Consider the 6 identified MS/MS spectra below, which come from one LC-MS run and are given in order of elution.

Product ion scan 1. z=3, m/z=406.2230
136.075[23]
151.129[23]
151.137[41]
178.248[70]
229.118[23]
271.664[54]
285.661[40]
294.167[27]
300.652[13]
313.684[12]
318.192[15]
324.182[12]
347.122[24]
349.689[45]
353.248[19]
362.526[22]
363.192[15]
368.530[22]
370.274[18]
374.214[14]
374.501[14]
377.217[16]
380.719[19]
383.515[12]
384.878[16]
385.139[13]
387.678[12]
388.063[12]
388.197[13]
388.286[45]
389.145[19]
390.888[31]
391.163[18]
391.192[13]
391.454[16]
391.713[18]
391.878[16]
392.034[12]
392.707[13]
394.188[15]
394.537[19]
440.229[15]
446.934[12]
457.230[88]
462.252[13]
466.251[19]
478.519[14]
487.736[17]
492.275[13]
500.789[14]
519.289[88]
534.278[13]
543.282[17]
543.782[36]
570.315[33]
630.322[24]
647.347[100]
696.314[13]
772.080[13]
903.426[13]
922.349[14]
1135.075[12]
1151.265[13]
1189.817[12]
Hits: {"RHYLQGRSSI": "confident"}
Error: -0.1 ppm
Matched intensity: 38%
Species: Homo sapiens
Order not shown by the fragments: R1-H2, G6-S9
Matched peaks: imm(Y) = 136.075, b3++ = 229.118, b4++ = 285.661, b2 = 294.167, b5++ = 349.689, y7++ = 380.719, int(GRSS) = 388.197, b3 = 457.230, y8++ = 462.252, y5 = 519.289, b9-H2O++ = 534.278, b9++ = 543.282, b4 = 570.315, y6-NH3 = 630.322, y6 = 647.347

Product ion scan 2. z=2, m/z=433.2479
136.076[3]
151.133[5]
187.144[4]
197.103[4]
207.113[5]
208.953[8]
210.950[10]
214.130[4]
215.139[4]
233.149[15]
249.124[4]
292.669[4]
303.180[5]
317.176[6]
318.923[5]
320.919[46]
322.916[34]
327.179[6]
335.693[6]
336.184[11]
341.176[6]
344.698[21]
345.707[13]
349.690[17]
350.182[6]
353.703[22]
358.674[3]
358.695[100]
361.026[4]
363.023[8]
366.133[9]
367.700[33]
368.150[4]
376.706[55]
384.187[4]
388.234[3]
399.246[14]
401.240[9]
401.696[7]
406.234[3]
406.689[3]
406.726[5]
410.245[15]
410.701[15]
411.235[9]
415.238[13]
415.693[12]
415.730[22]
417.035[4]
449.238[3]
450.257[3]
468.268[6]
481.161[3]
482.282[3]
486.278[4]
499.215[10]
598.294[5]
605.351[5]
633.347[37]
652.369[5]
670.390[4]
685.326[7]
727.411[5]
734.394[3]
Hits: {"GRGKSFTL": "confident"}
Error: -0.6 ppm
Matched intensity: 33%
Order not shown by the fragments: G1-R2, G3-K4
Matched peaks: b2-NH3 = 197.103, b2 = 214.130, y2-H2O = 215.139, y2 = 233.149, b6++ = 317.176, b7-H2O++ = 358.695, b7++ = 367.700, b4 = 399.246, y4-H2O = 449.238, b5-H2O = 468.268, b5 = 486.278, a6 = 605.351, b6 = 633.347, y6 = 652.369, b7 = 734.394

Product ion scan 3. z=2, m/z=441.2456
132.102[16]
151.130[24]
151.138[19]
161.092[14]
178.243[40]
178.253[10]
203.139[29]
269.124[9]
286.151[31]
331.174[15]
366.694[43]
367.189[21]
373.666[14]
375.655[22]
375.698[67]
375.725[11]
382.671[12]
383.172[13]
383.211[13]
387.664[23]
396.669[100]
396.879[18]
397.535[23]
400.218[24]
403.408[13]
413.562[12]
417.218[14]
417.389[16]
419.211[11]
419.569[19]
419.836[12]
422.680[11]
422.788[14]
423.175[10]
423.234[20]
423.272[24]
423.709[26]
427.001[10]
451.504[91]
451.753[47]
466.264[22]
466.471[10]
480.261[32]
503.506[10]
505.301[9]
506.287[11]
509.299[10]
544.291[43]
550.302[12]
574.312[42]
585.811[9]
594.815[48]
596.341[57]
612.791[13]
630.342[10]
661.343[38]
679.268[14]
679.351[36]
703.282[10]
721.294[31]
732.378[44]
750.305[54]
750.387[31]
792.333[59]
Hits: {"ERPPAQAL": "probable"}
Error: -0.0 ppm
Matched intensity: 29%
Species: Homo sapiens
Order not shown by the fragments: E1-R2, A5-Q6
Matched peaks: y1 = 132.102, y2 = 203.139, b2-NH3 = 269.124, b2 = 286.151, b6-H2O++ = 331.174, b7-H2O++ = 366.694, b7-NH3++ = 367.189, b7++ = 375.698, b4 = 480.261, y6 = 596.341, b6-H2O = 661.343, b6 = 679.351, b7-H2O = 732.378, b7 = 750.387

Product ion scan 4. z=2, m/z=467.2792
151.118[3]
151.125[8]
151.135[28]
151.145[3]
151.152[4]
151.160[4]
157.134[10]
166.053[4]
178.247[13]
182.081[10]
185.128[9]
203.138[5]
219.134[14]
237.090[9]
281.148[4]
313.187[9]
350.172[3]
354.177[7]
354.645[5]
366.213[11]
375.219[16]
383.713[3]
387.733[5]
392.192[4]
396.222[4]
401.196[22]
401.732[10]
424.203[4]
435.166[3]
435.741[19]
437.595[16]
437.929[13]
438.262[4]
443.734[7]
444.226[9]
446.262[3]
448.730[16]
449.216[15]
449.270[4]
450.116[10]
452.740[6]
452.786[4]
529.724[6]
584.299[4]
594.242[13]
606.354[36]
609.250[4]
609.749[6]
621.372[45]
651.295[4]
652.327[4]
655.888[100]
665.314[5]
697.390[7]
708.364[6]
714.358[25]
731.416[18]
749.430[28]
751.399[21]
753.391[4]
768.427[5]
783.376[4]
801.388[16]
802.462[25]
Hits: {"ALQPHLAAI": "confident"}
Error: -0.5 ppm
Matched intensity: 25%
Species: Homo sapiens
Order not shown by the fragments: A1-L2, P4-A7
Matched peaks: a2 = 157.134, b2 = 185.128, y2 = 203.138, b3 = 313.187, b7++ = 366.213, y7++ = 375.219, b8++ = 401.732, y6 = 621.372, b7 = 731.416, y7 = 749.430, b8 = 802.462

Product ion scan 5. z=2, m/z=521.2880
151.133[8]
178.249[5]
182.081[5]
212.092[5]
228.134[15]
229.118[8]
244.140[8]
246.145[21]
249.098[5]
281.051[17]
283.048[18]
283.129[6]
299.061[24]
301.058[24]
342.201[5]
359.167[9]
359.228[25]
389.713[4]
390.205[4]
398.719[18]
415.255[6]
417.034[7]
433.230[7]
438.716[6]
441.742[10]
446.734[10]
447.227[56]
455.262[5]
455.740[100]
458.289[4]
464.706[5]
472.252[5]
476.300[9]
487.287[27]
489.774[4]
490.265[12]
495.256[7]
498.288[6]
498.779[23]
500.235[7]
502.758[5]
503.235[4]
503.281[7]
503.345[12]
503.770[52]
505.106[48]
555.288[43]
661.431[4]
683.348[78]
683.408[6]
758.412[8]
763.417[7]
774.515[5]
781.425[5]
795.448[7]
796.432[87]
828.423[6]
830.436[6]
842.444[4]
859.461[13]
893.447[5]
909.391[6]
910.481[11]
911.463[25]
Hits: {"SRDPVQLNL": "confident"}
Error: -0.0 ppm
Matched intensity: 54%
Order not shown by the fragments: S1-R2, P4-V5
Matched peaks: y2-H2O = 228.134, y2-NH3 = 229.118, b2 = 244.140, y2 = 246.145, y3-NH3 = 342.201, b3 = 359.167, y3 = 359.228, b7-H2O++ = 389.713, b7-NH3++ = 390.205, b7++ = 398.719, b8-H2O++ = 446.734, b8-NH3++ = 447.227, int(VQLN) = 455.262, b8++ = 455.740, y4 = 487.287, b5 = 555.288, b6 = 683.348, y6 = 683.408, b7 = 796.432, b8-NH3 = 893.447, b8 = 910.481

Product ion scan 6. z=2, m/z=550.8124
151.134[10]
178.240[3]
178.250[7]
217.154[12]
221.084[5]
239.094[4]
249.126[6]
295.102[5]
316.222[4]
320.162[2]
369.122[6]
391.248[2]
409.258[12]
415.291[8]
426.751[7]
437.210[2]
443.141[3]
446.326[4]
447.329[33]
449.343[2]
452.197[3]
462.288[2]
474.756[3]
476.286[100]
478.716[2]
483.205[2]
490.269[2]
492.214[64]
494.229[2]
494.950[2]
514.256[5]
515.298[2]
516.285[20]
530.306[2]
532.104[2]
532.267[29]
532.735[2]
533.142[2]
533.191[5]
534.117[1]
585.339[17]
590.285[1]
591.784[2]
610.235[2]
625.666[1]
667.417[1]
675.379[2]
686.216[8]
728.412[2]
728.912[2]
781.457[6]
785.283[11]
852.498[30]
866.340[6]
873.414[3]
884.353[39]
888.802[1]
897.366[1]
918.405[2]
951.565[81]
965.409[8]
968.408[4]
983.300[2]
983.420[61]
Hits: {"NPLFIPVAVM": "probable"}
Error: +0.2 ppm
Matched intensity: 24%
Species: Homo sapiens
Order not shown by the fragments: N1-I5, P6-V7
Matched peaks: y2 = 249.126, y3 = 320.162, y5 = 516.285, b5 = 585.339, int(PLFIPV) = 667.417, b7 = 781.457, b8 = 852.498, b9 = 951.565

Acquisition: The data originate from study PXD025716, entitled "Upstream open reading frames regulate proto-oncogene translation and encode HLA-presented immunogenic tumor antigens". Source species: Homo sapiens. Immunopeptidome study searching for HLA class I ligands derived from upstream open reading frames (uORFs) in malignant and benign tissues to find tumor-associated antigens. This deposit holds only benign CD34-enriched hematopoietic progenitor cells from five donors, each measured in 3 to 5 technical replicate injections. HLA class I immunoaffinity purification with pan-HLA antibody W6/32 from CD34-enriched progenitor cells; peptides separated on 25 cm PepMap nano-LC column, 90 min gradient, Orbitrap Fusion Lumos, data-dependent top-speed CID, m/z 400–650. Sample conditions: material: CD34-enriched hematopoietic progenitor cells from mobilized blood; clinical group: benign (no hematological malignancy); extract: HLA class I peptides (W6/32 immunoaffinity); method: nano-LC-MS/MS, Orbitrap Fusion Lumos, CID, positive. The workflow contained no protease digestion step. The fragments were produced by CID.